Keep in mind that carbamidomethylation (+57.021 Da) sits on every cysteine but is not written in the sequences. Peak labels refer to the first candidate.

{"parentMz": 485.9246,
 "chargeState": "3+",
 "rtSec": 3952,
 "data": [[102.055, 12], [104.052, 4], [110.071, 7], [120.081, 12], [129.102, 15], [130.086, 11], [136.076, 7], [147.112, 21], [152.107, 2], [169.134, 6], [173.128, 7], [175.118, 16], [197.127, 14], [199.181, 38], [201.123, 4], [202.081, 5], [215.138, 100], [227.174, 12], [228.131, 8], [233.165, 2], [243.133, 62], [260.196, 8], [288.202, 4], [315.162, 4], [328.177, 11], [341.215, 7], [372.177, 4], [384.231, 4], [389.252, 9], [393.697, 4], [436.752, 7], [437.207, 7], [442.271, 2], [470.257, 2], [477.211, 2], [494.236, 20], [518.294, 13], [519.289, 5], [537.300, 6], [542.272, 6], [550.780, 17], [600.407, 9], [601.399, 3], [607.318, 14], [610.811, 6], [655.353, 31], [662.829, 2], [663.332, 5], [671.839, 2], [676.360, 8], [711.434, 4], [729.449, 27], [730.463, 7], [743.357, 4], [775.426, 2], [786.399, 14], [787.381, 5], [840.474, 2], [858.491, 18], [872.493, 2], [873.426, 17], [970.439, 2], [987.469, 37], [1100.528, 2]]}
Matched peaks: 215.138 (a2), 243.133 (b2), 199.181 (int(LI-CO)), 987.469 (y8), 655.353 (y5), 494.236 (y8^2), 873.426 (y7), 550.780 (y9^2), 175.118 (y1), 786.399 (y6), 607.318 (y10^2), 518.294 (y4), 227.174 (int(LI)), 102.055 (immonium E), 328.177 (y5^2), 389.252 (y3), 341.215 (int(LIN)), 110.071 (immonium H), 542.272 (y9-NH3^2), 202.081 (int(NS)), 663.332 (y11-NH3^2), 288.202 (y2), 104.052 (immonium M), 393.697 (y6^2), 470.257 (int(ELIN)), 970.439 (y8-NH3), 662.829 (y11-H2O^2), 671.839 (y11^2)
Peptide matches:
* LELINSMHETIR [0.99]
Elemental formula: C62H106N18O20S; Share of listed intensity explained: 64%; Backbone bonds with an ion: 11 of 11; Protein: Coatomer subunit alpha (COP1, P53622); Residues: 522-533; Measured neutral mass: 1454.752 Da; Residues whose order the peaks leave open: none

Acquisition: Sampled organism(s): Saccharomyces cerevisiae. Sample conditions: strain: S288c (ATCC 204508); material: tryptic digest of whole cells with spiked-in protein digests; spike-in mixture: sample 1. Digestion enzyme: trypsin. Note that the data were acquired on Q Exactive with HCD fragmentation.